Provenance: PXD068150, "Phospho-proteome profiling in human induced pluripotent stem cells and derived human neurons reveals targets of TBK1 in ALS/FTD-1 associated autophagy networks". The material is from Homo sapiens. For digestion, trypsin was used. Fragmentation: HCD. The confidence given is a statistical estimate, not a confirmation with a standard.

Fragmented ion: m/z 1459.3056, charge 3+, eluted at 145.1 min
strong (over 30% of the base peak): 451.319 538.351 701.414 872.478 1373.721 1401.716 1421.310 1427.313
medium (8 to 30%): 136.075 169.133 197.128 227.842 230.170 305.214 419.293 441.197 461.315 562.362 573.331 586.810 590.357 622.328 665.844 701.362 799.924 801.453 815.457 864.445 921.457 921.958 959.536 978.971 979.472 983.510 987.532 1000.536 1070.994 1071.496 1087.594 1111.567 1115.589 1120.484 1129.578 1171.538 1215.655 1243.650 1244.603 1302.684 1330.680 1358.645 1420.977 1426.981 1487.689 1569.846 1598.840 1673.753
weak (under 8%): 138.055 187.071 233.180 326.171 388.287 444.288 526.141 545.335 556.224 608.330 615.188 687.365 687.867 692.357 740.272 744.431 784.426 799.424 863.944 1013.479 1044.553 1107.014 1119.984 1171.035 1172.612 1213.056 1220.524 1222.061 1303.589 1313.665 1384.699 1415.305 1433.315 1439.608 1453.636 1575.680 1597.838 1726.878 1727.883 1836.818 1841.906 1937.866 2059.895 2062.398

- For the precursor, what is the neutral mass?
  Computed: 4374.895 Da. Method: (m/z − 1.00728) × 3.

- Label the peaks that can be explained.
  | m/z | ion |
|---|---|
| 136.075 | Imm-Y |
| 169.133 | internal PV-CO |
| 187.071 | internal DA |
| 197.128 | internal PV |
| 305.214 | intact tag |
| 326.171 | internal PVE |
| 441.197 | internal PVED |
| 451.319 | y1 |
| 461.315 | b1 |
| 538.351 | y2 |
| 556.224 | internal PVEDD |
| 562.362 | a2 |
| 573.331 | b2-NH3 |
| 586.810 | b9++ |
| 590.357 | b2 |
| 622.328 | b10++ |
| 665.844 | b11++ |
| 692.357 | b12-H2O++ |
| 701.362 | b12++ |
| 701.414 | y3 |
| 744.431 | b4 |
| 784.426 | b5-NH3 |
| 799.424 | b14++ |
| 799.924 | b14++ isotope |
| 801.453 | b5 |
| 815.457 | y4 |
| 863.944 | b15++ |
| 864.445 | b15++ isotope |
| 872.478 | y5 |
| 921.457 | b16++ |
| 921.958 | b16++ isotope |
| 959.536 | a6 |
| 978.971 | b17++ |
| 979.472 | b17++ isotope |
| 983.510 | y6-NH3 |
| 987.532 | b6 |
| 1000.536 | y6 |
| 1013.479 | b18-H3PO4++ |
| 1044.553 | b7 |
| 1070.994 | b19-H3PO4++ |
| 1071.496 | b19-H3PO4++ isotope |
| 1087.594 | a8 |
| 1111.567 | y7-H2O |
| 1115.589 | b8 |
| 1119.984 | b19++ |
| 1120.484 | b19++ isotope |
| 1129.578 | y7 |
| 1171.035 | b21-H3PO4++ |
| 1171.538 | b21-H3PO4++ isotope |
| 1172.612 | b9 |
| 1215.655 | a10 |
| 1243.650 | b10 |
| 1244.603 | y8 |
| 1302.684 | a11 |
| 1313.665 | b11-NH3 |
| 1330.680 | b11 |
| 1358.645 | y9 |
| 1373.721 | a12 |
| 1384.699 | b12-NH3 |
| 1401.716 | b12 |
| 1453.636 | prec-NH3+++ |
| 1487.689 | y10 |
| 1569.846 | a14 |
| 1597.838 | b14 |
| 1598.840 | b14 isotope |
| 1673.753 | y12 |
| 1726.878 | b15 |
| 1727.883 | b15 isotope |
| 1836.818 | y13 |
| 1841.906 | b16 |
| 1937.866 | y14 |

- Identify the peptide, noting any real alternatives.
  {"[TMTpro]-REPGGWGAGASAPVEDDS[Phospho]DAETYGEENDEQGNYSK[TMTpro]": "confident"}